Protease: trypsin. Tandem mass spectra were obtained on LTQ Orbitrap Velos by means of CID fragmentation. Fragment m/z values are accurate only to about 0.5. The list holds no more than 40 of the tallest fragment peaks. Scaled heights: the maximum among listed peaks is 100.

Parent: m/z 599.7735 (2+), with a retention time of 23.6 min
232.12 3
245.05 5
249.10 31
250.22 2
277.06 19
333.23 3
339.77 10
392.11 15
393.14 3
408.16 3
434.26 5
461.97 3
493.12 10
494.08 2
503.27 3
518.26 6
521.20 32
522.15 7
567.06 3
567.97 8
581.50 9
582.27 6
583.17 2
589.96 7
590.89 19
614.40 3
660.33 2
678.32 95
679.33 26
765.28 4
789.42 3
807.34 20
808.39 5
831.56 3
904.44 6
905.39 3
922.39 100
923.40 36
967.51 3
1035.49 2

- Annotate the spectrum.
  232.12 (y2), 333.23 (y3), 434.26 (y4), 678.32 (y6), 339.77 (y6^2+), 807.34 (y7), 922.39 (y8), 1035.49 (y9), 518.26 (y9^2+), 277.06 (b2), 392.11 (b3), 521.20 (b4), 765.28 (b6), 967.51 (b8), 660.33 (y6-18), 789.42 (y7-18), 904.44 (y8-18), 503.27 (b4-18), 249.10 (a2), 493.12 (a4), 590.89 (prec-18^2+), 393.14 (b3 isotope), 522.15 (b4 isotope), 679.33 (y6 isotope), 808.39 (y7 isotope), 923.40 (y8 isotope)

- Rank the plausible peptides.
  YLDEPM[+15.9949]TTGR
Conf.: 99%

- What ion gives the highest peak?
  The peak at m/z 922.39 is y8: the last 8 residues (DEPMTTGR), charge 1+.

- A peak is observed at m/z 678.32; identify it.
  m/z 678.32 is y6: the last 6 residues (PMTTGR), charge 1+.

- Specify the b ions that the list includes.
  b2, b3, b4, b6 and b8.